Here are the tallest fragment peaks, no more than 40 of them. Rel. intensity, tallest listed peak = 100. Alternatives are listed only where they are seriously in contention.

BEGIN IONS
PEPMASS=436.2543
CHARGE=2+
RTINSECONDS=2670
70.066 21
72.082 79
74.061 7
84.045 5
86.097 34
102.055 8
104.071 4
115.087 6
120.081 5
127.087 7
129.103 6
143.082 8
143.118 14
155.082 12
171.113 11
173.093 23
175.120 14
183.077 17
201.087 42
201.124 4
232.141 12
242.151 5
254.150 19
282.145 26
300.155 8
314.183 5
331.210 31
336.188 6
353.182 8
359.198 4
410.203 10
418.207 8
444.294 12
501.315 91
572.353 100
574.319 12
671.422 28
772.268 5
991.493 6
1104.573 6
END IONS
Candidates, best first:
1. EAVAGIVGR (secure)
Bond coverage: 7 of 8 | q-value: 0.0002 | Precursor neutral mass: 870.494 Da | Order not fixed by the main ion series: E1-A2
Fragment matches:
y1	175.12
y2	232.14
y3	331.21
y4	444.29
y5	501.32
y6	572.35
y7	671.42
b2	201.09
b3	300.16
y3-NH3	314.18
b2-H2O	183.08
b3-H2O	282.15
b4-H2O	353.18
b5-H2O	410.20
a1	102.06
a2	173.09
internal-AV-CO	143.12
internal-AV	171.11
internal-AVA	242.15
immonium V	72.08
immonium E-H2O	84.05
immonium L/I	86.10

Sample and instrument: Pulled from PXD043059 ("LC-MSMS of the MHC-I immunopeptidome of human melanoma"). In terms of species, the sample is from Homo sapiens. Sample details: extract: MHC class I immunoprecipitated peptides. No protease step here; the peptides were measured undigested. Spectra were acquired on orbitrap.